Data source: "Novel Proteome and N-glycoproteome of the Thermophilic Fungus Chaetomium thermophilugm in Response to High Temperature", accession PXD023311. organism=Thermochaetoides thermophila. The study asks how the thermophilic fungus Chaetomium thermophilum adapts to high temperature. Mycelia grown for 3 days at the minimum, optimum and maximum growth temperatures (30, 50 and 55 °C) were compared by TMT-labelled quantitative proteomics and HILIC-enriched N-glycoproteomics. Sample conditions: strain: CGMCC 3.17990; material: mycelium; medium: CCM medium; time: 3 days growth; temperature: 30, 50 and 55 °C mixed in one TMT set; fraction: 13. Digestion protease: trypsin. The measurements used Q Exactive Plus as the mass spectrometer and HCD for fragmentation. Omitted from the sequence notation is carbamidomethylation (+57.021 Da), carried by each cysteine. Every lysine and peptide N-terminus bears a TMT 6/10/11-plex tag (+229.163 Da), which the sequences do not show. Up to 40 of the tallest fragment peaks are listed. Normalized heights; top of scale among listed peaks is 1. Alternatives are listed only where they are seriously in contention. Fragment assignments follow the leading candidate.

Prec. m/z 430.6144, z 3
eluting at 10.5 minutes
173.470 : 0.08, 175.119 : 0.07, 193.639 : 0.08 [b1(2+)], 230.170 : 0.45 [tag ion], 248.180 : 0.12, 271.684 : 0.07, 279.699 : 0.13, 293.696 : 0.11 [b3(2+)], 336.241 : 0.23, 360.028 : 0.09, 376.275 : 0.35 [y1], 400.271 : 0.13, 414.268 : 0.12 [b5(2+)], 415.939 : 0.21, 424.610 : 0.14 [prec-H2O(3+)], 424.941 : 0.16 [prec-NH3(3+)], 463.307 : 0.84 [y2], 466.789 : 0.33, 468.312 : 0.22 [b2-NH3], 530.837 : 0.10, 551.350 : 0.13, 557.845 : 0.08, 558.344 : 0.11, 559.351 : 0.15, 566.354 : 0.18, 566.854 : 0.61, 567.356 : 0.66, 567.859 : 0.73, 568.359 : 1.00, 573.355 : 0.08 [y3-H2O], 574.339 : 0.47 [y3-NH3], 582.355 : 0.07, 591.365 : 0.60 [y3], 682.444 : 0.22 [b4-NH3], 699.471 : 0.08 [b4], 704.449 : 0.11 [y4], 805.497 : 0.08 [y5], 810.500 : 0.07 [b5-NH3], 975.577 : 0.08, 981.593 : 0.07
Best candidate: RVTIQSK - very strong, 99%
Chemical formula: C51[13C]8H106N14[15N]2O15; Cleavages seen: 6 of 6; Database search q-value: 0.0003; Source protein: Histone H3 (CTHT_0002980, G0RZH5); Species: Chaetomium thermophilum; Observed mass: 1288.821 Da